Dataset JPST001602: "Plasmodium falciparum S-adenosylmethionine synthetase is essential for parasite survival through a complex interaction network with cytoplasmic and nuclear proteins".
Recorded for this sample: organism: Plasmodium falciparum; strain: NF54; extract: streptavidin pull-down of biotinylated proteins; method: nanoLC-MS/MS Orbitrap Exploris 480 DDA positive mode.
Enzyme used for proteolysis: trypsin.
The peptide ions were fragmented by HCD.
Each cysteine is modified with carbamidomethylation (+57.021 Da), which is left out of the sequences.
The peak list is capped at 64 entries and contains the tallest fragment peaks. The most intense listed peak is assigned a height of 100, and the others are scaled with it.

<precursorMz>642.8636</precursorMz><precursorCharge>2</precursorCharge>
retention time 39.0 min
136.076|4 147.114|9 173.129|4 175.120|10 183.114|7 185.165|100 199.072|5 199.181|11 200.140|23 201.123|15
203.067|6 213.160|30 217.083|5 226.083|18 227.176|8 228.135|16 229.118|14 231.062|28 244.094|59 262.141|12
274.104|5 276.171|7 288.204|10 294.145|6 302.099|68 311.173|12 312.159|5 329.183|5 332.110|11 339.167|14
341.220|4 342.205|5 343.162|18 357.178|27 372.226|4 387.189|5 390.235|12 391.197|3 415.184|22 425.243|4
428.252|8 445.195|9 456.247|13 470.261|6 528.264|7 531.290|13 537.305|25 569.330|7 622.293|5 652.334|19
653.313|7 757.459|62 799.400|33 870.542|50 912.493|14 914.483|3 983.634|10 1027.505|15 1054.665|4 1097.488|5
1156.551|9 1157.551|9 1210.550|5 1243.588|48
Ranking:
- DDALIILNEIR | 0.99
Elemental formula: C56H97N15O19 | Calculated monoisotopic mass: 1283.7085 Da | Precursor mass error: +3.2 ppm | Intensity explained: 34% | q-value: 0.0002 | Precursor neutral mass: 1283.713 Da | Order not shown by the fragments: N8-E9
Assigned peaks:
mz,ion
175.120,y1
203.067,a2
231.062,b2
274.104,a3
288.204,y2
302.099,b3
339.167,internal LNE-H2O
341.220,internal ILN
357.178,internal LNE
387.189,a4
415.184,b4
470.261,internal ILNE
528.264,b5
531.290,y4
757.459,y6
870.542,y7
983.634,y8
1054.665,y9
Probably mixed in: IVENILSEDIFDFKDK, 3+, precursor 642.34. Ions: y1 147.114, b2 213.160, y2 262.141, b3 342.205, y3 390.235, b4 456.247, y4 537.305, b5 569.330, y5 652.334, y6 799.400, y9 1156.551, y10 1243.588